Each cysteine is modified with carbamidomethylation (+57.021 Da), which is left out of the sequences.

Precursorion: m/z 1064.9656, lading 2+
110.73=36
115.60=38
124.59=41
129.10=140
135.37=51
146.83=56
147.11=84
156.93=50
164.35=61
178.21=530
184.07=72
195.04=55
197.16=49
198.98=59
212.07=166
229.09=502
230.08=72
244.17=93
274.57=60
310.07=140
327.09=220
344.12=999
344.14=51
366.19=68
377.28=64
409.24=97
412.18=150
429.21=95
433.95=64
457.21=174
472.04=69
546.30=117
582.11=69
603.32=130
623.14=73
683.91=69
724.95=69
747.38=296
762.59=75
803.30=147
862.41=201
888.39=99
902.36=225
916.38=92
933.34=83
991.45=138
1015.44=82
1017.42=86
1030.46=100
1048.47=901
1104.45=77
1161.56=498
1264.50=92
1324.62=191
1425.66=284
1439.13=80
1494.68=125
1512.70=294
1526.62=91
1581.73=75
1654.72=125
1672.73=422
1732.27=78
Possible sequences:
* NNDICSTYIGEN(deam)GSGHYVK: 0.99
PTMs: deamidation on N12; Chemical formula: C89H133N25O34S; Theoretical neutral mass: 2127.9167 Da; Precursor error: -0.0 ppm; Intensity explained: 65%; Residues the ladder does not order: G13-S14, Y17-V18
Fragment matches:
129.10,y(1)-H2O
147.11,y(1)
212.07,b(2)-NH3
229.09,b(2)
230.08,internal-ND
327.09,b(3)-NH3
344.12,b(3)
409.24,y(3)
429.21,a(4)
457.21,b(4)
546.30,y(4)
603.32,y(5)
747.38,y(7)
862.41,y(8)
991.45,y(9)
1030.46,y(10)-H2O
1048.47,y(10)
1161.56,y(11)
1324.62,y(12)
1425.66,y(13)
1494.68,y(14)-H2O
1512.70,y(14)
1526.62,b(14)
1654.72,y(15)-H2O
1672.73,y(15)

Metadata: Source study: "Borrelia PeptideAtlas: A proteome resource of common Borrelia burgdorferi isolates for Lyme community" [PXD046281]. The origin of the sample is Borreliella burgdorferi. Recorded for this sample: run type: fraction series; strain: B31-5A4; extract: total proteome, high pH reversed-phase fractionation; fraction: fraction 10.